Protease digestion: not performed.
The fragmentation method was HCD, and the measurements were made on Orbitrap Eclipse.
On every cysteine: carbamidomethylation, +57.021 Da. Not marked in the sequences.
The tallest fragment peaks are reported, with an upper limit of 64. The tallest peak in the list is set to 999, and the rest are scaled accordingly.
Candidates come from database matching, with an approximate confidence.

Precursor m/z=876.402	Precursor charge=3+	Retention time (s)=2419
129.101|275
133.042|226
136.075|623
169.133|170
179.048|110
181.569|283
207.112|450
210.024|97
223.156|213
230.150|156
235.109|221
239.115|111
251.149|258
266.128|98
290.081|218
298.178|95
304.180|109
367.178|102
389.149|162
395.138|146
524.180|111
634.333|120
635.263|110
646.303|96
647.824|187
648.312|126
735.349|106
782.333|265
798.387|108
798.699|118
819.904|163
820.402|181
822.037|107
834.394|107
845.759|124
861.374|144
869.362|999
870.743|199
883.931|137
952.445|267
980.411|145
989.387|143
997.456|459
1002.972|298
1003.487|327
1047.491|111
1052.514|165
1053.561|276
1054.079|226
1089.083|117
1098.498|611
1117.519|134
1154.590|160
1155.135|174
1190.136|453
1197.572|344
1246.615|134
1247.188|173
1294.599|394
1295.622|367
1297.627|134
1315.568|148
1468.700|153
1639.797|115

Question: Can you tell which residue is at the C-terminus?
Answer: C = cysteine.

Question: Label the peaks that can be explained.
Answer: 869.362 y_7; 136.075 Y immonium; 1098.498 y_9; 997.456 y_8; 207.112 a_2; 1294.599 y_11; 1197.572 y_10; 1002.972 y_18²⁺; 952.445 y_17²⁺; 782.333 y_6; 133.042 C(cam) immonium; 235.109 b_2; 290.081 y_2-H2O; 870.743 parent-NH3³⁺; 647.824 y_11²⁺; 820.402 y_15²⁺+i; 1052.514 y_19²⁺; 819.904 y_15²⁺; 389.149 internal CEV; 230.150 internal TK; 1468.700 y_13; 1315.568 b_12-H2O; 395.138 b_3; 980.411 y_8-NH3; 883.931 y_16²⁺; 239.115 internal TH; 524.180 b_4; 179.048 y_1; 635.263 y_5; 266.128 internal HQ; 298.178 internal PVT

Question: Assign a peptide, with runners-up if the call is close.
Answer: YACEVTHQGLSSPVTKSFNRGEC
Confidence: 99%

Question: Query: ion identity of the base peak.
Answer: The m/z 869.362 peak is y_7, meaning the last 7 residues (SFNRGEC), charge 1+.

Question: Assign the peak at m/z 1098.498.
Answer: That peak, m/z 1098.498, is y_9: the last 9 residues (TKSFNRGEC), charge 1+.

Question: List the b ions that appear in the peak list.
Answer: b2, b3 and b4.